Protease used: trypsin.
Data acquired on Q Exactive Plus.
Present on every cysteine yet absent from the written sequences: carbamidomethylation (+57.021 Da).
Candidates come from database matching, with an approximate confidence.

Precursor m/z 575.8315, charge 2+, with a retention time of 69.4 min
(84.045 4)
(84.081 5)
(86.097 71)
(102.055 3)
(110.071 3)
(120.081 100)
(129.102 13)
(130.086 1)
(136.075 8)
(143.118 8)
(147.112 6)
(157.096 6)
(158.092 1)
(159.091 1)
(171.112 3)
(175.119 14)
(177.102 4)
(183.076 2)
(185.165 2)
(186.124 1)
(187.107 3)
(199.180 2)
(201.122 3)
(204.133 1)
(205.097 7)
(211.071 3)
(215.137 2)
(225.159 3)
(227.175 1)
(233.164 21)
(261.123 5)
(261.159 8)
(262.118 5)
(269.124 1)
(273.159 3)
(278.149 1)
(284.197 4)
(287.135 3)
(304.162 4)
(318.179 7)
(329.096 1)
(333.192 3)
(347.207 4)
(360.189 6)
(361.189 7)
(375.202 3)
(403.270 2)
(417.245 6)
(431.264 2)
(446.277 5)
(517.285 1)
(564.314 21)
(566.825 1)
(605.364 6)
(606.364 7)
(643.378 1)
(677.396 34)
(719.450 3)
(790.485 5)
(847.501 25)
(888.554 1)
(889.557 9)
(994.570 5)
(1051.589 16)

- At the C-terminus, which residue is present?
  Arginine (R)

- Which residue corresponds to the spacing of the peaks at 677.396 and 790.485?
  The separation is 113.089, consistent with leucine or isoleucine (L/I) at residue mass 113.084.

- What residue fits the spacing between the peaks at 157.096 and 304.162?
  Delta = 147.066; match: phenylalanine (F) (residue mass 147.068).

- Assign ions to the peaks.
  y(1)+ +R = 175.119 | y(3)+ +IE = 417.245 | y(4)+ +F = 564.314 | y(5)+ +I = 677.396 | y(6)+ +I = 790.485 | y(8)+ +FG = 994.570 | y(9)+ +G = 1051.589 | b(2)+ +VG = 157.096 | b(3)+ +F = 304.162 | b(4)+ +G = 361.189 | b(8)+ = 847.501 | y(1)-NH3+ = 158.092 | y(2)-NH3+ = 287.135 | a(2)+ = 129.102 | a(4)+ = 333.192 | parent-H2O++ = 566.825 | internal GI-CO = 143.118 | internal GI = 171.112 | internal GF-CO = 177.102 | internal II-CO = 199.180 | internal GF = 205.097 | internal II = 227.175 | internal IF-CO = 233.164 | internal IF = 261.159 | internal GFG = 262.118 | internal GII = 284.197 | internal FGI = 318.179 | internal GFGI = 375.202 | internal FGII = 431.264 | immonium E-H2O = 84.045 | immonium L/I = 86.097 | immonium E = 102.055 | immonium F = 120.081

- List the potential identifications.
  {"VGFGIIFIER": 0.90}

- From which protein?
  Methyltransferase FkbM domain-containing protein (PTTT1_LOCUS11738, A0A8J9SYX7), residues 221 to 230.

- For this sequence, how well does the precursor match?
  Against the calculated m/z of 575.8346, the error is -5.4 ppm.

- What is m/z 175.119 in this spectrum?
  Identity of m/z 175.119: y(1)+ - the last residue (R), charge 1+.